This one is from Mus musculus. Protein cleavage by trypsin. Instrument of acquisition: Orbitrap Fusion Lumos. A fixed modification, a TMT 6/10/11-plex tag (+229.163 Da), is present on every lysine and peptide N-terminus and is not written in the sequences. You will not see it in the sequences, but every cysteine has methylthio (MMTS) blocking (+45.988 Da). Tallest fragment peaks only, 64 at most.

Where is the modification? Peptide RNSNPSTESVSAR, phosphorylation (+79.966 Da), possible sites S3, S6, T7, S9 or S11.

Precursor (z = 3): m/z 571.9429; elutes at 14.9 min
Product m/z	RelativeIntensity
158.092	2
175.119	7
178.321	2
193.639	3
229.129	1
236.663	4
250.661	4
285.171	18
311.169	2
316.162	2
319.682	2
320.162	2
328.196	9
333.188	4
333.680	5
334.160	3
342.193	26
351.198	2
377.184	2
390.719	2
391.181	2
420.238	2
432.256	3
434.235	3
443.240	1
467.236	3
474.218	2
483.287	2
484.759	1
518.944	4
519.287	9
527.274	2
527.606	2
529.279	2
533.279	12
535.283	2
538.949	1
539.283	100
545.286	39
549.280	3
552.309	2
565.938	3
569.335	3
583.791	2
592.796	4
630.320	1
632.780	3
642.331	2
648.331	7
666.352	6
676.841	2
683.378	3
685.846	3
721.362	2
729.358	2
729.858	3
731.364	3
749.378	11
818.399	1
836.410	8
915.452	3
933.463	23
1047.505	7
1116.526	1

Site assignment: S3 (RNS[Phospho]NPSTESVSAR). Placement on S3 fits y8 at 836.410, y9 at 933.463 and y10 at 1047.505; placement on S6 does not. S3, not T7, is consistent with y7 at 749.378, y8 at 836.410 and y9 at 933.463. Take y5 at 519.287, y7 at 749.378 and y9 at 933.463: this evidence fits S3 and not S9.

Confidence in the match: very high, 99%
Assigned peaks: 158.09 -> y1-NH3, 175.12 -> y1, 193.64 -> b1++, 229.13 -> y2-NH3, 250.66 -> b2++, 285.17 -> b3-H3PO4++, 316.16 -> y3-NH3, 333.19 -> y3, 334.16 -> b3++, 342.19 -> b4-H3PO4++, 390.72 -> b5-H3PO4++, 391.18 -> b4++, 432.26 -> y4, 434.24 -> b6-H3PO4++, 467.24 -> y9++, 474.22 -> b6-H2O++, 483.29 -> b2-NH3, 484.76 -> b7-H3PO4++, 519.29 -> y5, 539.28 -> prec-H3PO4+++, 549.28 -> b8-H3PO4++, 565.94 -> prec-H2O+++, 569.34 -> b3-H3PO4, 592.80 -> b9-H3PO4++, 630.32 -> y6-H2O, 632.78 -> b9-H2O++, 642.33 -> b10-H3PO4++, 648.33 -> y6, 683.38 -> b4-H3PO4, 685.85 -> b11-H3PO4++, 721.36 -> b12-H3PO4++, 731.36 -> y7-H2O, 749.38 -> y7, 818.40 -> y8-H2O, 836.41 -> y8, 915.45 -> y9-H2O, 933.46 -> y9, 1047.51 -> y10, 1116.53 -> y11-H3PO4